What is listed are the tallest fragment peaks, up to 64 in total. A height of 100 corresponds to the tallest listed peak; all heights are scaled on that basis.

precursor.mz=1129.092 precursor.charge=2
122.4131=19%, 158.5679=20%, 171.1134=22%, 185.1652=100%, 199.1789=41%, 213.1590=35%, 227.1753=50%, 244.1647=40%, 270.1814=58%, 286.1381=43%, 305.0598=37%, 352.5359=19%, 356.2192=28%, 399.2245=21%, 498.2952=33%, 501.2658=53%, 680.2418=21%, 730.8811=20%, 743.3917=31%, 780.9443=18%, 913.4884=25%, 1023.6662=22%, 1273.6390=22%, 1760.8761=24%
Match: VIGIDLGTTNSC[+71.0371]VAVLEGGE[+14.0157]PK
Estimated probability: 0.40
Precursor neutral mass: 2256.169 Da
Fragment assignments: 185.1652 a2, 270.1814 b3, 501.2658 y5, 286.1381 int(GID), 244.1647 y2, 213.1590 b2, 498.2952 b5, 743.3917 y7, 913.4884 y9, 171.1134 int(IG), 1273.6390 y12, 399.2245 int(IGID)

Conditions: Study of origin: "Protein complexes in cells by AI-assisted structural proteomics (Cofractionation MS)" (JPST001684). Origin (species): Bacillus subtilis subsp. subtilis str. 168. Sample conditions: strain: 168. The enzyme used for digestion was trypsin. Data acquired on Q Exactive.